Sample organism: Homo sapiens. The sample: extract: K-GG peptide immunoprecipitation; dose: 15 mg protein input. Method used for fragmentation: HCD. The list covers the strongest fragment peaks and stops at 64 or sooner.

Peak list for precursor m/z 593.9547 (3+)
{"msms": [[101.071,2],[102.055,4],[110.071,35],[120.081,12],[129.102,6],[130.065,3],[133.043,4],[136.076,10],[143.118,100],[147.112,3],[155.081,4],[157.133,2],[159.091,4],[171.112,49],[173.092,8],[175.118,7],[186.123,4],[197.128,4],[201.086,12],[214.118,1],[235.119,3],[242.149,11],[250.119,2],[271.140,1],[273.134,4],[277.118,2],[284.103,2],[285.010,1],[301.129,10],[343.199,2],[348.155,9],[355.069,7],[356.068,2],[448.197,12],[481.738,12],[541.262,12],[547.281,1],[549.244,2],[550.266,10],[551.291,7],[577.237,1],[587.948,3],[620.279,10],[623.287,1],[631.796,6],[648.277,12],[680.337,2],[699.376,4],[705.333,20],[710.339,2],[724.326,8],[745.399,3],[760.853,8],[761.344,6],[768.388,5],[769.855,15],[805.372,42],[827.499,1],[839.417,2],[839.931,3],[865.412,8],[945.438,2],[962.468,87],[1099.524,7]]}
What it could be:
1) GLAEFYHPGQEYNVR | firm, 99%
Elemental formula: C81H114N22O24
Theoretical neutral mass: 1778.8376 Da
Precursor error: +2.6 ppm
Backbone bonds with an ion: 10 of 14
Order taken from the database: G1-L2, G9-Q10, Y12-V14
Fragment ions:
175.118	y1
551.291	y4
680.337	y5
865.412	y7
962.468	y8
481.738	y8++
1099.524	y9
550.266	y9++
631.796	y10++
705.333	y11++
769.855	y12++
805.372	y13++
171.112	b2
242.149	b3
945.438	y8-NH3
541.262	y9-H2O++
623.287	y10-NH3++
760.853	y12-H2O++
761.344	y12-NH3++
143.118	a2
587.948	precursor-H2O+++
155.081	internal-PG
173.092	internal-AE-CO
186.123	internal-NV-CO
201.086	internal-AE
214.118	internal-NV
235.119	internal-HP
273.134	internal-YH-CO
277.118	internal-EF
301.129	internal-YH
348.155	internal-AEF
448.197	internal-FYH
577.237	internal-EFYH
101.071	imm. Q
102.055	imm. E
110.071	imm. H
120.081	imm. F
136.076	imm. Y